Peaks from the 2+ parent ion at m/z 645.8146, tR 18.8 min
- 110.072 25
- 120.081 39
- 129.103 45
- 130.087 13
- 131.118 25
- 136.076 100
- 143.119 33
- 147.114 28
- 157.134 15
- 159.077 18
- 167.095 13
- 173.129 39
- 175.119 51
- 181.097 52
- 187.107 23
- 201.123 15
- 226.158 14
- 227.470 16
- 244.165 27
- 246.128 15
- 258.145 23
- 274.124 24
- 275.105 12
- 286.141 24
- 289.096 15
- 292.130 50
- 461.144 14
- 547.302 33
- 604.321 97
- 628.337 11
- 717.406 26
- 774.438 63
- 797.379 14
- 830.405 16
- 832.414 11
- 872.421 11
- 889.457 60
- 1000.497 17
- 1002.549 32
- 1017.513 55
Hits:
1. LC[Carbamidomethyl]QD[Carbamidomethyl]LGPGAFR (prob. 0.75)
Assigned peaks:
- 110.072 25 ?
- 120.081 39 F immonium
- 129.103 45 ?
- 130.087 13 ?
- 131.118 25 ?
- 136.076 100 ?
- 143.119 33 ?
- 147.114 28 ?
- 157.134 15 ?
- 159.077 18 ?
- 167.095 13 ?
- 173.129 39 ?
- 175.119 51 y1+
- 181.097 52 ?
- 187.107 23 ?
- 201.123 15 ?
- 226.158 14 ?
- 227.470 16 ?
- 244.165 27 ?
- 246.128 15 a2+
- 258.145 23 ?
- 274.124 24 b2+
- 275.105 12 ?
- 286.141 24 ?
- 289.096 15 ?
- 292.130 50 ?
- 461.144 14 internal C[Carbamidomethyl]QD[Carbamidomethyl]
- 547.302 33 y5+
- 604.321 97 y6+
- 628.337 11 ?
- 717.406 26 y7+
- 774.438 63 ?
- 797.379 14 ?
- 830.405 16 ?
- 832.414 11 ?
- 872.421 11 y8-NH3+
- 889.457 60 y8+
- 1000.497 17 y9-NH3+
- 1002.549 32 ?
- 1017.513 55 y9+

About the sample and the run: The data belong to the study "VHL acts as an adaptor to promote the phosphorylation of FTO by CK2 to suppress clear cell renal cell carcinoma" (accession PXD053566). Material from Homo sapiens was analysed. The peptides result from digestion with trypsin. The instrument in this experiment was Q Exactive HF; ions were fragmented by HCD.